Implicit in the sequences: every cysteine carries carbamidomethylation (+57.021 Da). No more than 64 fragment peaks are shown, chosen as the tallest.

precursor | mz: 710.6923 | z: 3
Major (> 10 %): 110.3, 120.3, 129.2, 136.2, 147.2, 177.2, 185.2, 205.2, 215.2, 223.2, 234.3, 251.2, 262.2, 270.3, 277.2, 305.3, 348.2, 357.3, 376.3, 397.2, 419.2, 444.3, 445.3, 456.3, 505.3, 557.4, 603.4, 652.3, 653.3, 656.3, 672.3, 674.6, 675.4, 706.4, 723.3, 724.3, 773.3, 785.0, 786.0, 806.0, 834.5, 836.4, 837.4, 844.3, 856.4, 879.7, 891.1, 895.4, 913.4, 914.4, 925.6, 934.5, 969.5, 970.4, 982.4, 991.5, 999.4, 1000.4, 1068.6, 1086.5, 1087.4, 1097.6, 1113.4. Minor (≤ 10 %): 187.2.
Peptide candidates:
1) VDIGATDTASISYLAFEAASK (99%)
PTMs: none
Molecular formula: C94H148N22O34
Calculated monoisotopic mass: 2129.0528 Da
Protein's organism: Drosophila melanogaster
Neutral mass: 2129.055 Da
Order taken from the database: V1-D2, I3-A5, S10-I11
Ion assignments: 120.3 immonium F | 136.2 immonium Y | 147.2 y1 | 215.2 b2 | 234.3 y2 | 305.3 y3 | 376.3 y4 | 456.3 b5 | 505.3 y5 | 557.4 b6 | 652.3 y6 | 653.3 y6 13C | 672.3 b7 | 706.4 y7-NH3 | 723.3 y7 | 724.3 y7 13C | 773.3 b8 | 836.4 y8 | 837.4 y8 13C | 844.3 b9 | 913.4 b18^2+ or b10-H2O | 999.4 y9 | 1000.4 y9 13C | 1086.5 y10 | 1087.4 y10 13C

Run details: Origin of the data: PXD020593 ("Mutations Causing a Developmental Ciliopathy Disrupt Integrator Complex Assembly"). Species listed for the study: Drosophila melanogaster and Homo sapiens. Sample details: strain: S2. Cleavage enzyme: trypsin. Run on Orbitrap Fusion. Fragment masses are of low resolution, good to about 0.5 m/z.